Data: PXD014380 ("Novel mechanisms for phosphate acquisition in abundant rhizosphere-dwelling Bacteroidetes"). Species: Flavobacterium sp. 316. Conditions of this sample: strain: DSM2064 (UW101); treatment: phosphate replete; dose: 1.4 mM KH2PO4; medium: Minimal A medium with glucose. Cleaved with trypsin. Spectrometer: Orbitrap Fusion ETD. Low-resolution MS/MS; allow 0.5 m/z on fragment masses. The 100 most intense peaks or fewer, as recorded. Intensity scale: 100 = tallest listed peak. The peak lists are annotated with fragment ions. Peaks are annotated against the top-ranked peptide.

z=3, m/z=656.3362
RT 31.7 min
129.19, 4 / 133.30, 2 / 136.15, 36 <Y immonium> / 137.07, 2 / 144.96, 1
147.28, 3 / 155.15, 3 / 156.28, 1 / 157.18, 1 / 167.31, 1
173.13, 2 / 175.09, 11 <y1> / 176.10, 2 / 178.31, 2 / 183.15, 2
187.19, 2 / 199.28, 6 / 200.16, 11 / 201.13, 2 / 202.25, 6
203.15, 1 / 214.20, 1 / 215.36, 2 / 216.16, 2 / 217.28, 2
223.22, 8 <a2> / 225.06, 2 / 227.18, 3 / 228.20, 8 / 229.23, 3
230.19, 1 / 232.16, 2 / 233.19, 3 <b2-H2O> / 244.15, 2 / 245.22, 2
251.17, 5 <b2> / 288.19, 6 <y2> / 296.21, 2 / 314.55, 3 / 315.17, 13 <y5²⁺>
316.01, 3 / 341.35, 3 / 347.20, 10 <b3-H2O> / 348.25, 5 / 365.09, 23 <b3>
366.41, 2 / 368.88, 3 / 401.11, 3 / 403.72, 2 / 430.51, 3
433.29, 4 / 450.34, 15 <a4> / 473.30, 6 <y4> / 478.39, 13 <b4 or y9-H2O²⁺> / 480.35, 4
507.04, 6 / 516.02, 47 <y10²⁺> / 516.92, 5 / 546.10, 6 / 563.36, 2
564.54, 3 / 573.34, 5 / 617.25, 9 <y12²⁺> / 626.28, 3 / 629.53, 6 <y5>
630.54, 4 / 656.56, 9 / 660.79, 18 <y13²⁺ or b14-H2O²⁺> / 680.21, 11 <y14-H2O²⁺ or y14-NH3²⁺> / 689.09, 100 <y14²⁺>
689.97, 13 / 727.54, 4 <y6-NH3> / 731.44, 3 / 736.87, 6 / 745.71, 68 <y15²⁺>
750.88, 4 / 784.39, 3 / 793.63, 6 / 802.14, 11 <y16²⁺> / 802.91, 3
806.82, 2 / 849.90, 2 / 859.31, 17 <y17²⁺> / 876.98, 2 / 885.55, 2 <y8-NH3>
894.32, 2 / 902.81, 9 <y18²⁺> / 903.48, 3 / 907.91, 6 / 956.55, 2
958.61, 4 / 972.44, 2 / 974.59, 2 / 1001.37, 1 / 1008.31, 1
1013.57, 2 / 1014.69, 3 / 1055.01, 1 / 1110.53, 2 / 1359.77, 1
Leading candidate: YSNLIGSSDGATGDRGKLR - almost certain
Calculated mass: 1965.9868 Da | Mass error: -0.0 ppm | Share of listed intensity explained: 65% | Backbone bonds with an ion: 11 of 18 | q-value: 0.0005 | Source protein: Pectate lyase (SAMN02927916_1365, A0ABY0LHB7) | Position in protein: 228-246 | Observed mass: 1965.987 Da